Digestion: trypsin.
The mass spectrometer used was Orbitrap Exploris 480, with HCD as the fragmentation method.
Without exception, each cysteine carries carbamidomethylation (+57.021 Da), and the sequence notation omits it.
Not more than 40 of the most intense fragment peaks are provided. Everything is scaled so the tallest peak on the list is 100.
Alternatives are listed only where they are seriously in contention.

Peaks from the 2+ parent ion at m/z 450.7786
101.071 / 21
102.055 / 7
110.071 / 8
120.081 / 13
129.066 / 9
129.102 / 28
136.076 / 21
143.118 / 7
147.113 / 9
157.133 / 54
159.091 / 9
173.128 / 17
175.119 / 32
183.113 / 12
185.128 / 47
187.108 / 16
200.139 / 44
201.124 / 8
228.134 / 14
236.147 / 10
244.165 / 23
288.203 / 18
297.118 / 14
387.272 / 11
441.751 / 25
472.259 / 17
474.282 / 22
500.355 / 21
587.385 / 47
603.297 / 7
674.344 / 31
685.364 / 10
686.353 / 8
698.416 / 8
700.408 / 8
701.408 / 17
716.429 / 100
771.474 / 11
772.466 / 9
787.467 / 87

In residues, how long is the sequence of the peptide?
It contains 8 residues.

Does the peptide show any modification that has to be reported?
No reportable modification.

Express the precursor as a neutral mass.
Taking the proton mass 1.00728 off the m/z and then multiplying by 2 gives 899.543 Da.

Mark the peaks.
* 102.06 = E immonium
* 157.13 = a2
* 173.13 = int SL-CO
* 175.12 = y1
* 183.11 = int SL-H2O
* 185.13 = b2
* 201.12 = int SL
* 288.20 = y2
* 387.27 = y3
* 500.36 = y4
* 587.39 = y5
* 698.42 = y6-H2O
* 716.43 = y6
* 787.47 = y7

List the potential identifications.
IAESLVLR
Reliability: near certain, 99%

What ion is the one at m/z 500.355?
m/z 500.355 is labelled y4, which refers to the last 4 residues (LVLR), charge 1+.

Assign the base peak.
m/z 716.429 corresponds to y6, i.e. the last 6 residues (ESLVLR), charge 1+.

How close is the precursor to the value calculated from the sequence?
Taking 450.7793 as the calculated m/z, the error equals -1.5 ppm.

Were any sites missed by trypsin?
There are none.